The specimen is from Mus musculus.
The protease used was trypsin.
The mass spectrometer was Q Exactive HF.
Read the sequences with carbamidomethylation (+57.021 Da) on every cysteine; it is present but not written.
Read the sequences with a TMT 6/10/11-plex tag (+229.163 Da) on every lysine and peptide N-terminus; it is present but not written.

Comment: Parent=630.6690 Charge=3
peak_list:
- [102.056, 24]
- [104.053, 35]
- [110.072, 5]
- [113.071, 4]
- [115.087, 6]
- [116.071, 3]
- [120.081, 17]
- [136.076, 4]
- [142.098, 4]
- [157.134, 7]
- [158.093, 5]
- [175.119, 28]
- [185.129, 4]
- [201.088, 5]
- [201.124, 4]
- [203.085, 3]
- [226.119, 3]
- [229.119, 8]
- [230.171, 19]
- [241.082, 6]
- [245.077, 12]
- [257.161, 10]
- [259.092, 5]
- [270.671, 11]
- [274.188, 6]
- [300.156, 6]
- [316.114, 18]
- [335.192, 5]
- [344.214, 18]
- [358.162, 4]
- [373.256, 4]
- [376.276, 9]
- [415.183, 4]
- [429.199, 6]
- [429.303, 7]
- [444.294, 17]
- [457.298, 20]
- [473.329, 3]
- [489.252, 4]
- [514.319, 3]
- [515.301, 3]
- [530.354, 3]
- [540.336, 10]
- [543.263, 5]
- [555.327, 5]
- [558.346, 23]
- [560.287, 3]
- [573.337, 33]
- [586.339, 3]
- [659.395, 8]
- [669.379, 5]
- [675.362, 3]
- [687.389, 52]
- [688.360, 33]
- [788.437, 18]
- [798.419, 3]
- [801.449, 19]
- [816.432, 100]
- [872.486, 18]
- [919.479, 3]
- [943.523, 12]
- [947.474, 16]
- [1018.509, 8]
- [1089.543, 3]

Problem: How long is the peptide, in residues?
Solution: The peptide has 15 residues.

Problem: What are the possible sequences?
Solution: NLTEEMAALDEAVVR
Posterior probability: 0.99

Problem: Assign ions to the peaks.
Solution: 175.119 y1, 274.188 y2, 373.256 y3, 444.294 y4, 573.337 y5, 688.360 y6, 801.449 y7, 872.486 y8, 943.523 y9, 344.214 b1, 457.298 b2, 558.346 b3, 687.389 b4, 816.432 b5, 947.474 b6, 1018.509 b7, 1089.543 b8, 158.093 y1-NH3, 257.161 y2-NH3, 555.327 y5-H2O, 540.336 b3-H2O, 669.379 b4-H2O, 798.419 b5-H2O, 429.303 a2, 530.354 a3, 659.395 a4, 788.437 a5, 919.479 a6, 157.134 internal AL-CO, 185.129 internal AL, 201.088 internal EA, 201.124 internal LD-CO, 203.085 internal MA, 229.119 internal LD, 241.082 internal EE-H2O, 245.077 internal DE, 259.092 internal EE, 300.156 internal ALD, 316.114 internal DEA, 358.162 internal LDE, 415.183 internal DEAV, 429.199 internal ALDE, 102.056 imm E, 104.053 imm M, 230.171 tag ion

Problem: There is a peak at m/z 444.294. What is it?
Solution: The peak at m/z 444.294 belongs to y4, i.e. the last 4 residues (AVVR), charge 1+.

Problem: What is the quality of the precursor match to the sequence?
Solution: A theoretical m/z of 630.6662 puts the error at +4.5 ppm.